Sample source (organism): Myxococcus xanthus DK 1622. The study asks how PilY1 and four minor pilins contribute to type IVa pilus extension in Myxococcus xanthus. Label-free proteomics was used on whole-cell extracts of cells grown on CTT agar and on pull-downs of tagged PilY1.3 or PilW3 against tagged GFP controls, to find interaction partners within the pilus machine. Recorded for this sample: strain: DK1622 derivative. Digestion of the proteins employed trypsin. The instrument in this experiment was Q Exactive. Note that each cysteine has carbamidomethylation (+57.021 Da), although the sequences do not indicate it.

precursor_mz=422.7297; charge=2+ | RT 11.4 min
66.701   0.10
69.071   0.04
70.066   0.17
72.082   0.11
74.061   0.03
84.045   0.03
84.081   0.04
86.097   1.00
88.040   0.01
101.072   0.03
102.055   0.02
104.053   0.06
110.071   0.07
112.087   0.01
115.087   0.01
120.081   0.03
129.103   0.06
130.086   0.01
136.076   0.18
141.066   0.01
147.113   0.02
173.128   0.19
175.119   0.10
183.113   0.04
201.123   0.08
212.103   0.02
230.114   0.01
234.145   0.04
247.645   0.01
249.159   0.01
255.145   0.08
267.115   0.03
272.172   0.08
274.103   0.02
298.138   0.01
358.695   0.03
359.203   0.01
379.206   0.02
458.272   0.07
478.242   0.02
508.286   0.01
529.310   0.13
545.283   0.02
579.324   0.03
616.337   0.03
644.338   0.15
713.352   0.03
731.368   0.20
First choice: ISDASVPR [probable]
Formula: C35H61N11O13; Monoisotopic mass: 843.4450 Da; Share of listed intensity explained: 70%; Stretches of unproven order: S5-V6
Fragment assignments:
| m/z | ion |
|---|---|
| 175.119 | y1 |
| 272.172 | y2 |
| 458.272 | y4 |
| 529.310 | y5 |
| 644.338 | y6 |
| 731.368 | y7 |
| 201.123 | b2 |
| 255.145 | y2-NH3 |
| 713.352 | y7-H2O |
| 183.113 | b2-H2O |
| 298.138 | b3-H2O |
| 173.128 | a2 |
| 274.103 | internal-SDA |
| 70.066 | immonium P |
| 72.082 | immonium V |
| 86.097 | immonium L/I |
| 88.040 | immonium D |
| 112.087 | immonium R-NH3 |